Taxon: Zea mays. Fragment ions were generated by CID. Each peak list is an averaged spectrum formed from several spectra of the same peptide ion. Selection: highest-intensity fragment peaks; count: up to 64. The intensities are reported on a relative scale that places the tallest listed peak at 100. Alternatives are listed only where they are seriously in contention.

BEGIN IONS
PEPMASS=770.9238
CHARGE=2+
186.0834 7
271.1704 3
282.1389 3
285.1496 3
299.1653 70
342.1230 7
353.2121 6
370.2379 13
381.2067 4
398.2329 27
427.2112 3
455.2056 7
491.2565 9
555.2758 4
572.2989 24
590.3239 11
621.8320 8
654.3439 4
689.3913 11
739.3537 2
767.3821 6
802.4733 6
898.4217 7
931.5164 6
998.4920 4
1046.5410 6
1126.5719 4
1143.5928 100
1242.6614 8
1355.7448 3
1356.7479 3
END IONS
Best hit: GQLVPDEIVVNMVK (confident)
Calculated mass: 1539.8331 Da | Intensity explained: 91%
Explained peaks:
ion	m/z
y4+	491.26
y5+	590.32
y6+	689.39
y7+	802.47
y8+	931.52
y9+	1046.54
y10+	1143.59
y10++	572.30
y11+	1242.66
y11++	621.83
y12+	1355.74
b2+	186.08
b3+	299.17
b4+	398.23
b7+	739.35
y10-NH3+	1126.57
b3-NH3+	282.14
b4-NH3+	381.21
a3+	271.17
a4+	370.24
internal PDE	342.12
internal PDEI	455.21
y12+ 13C	1356.75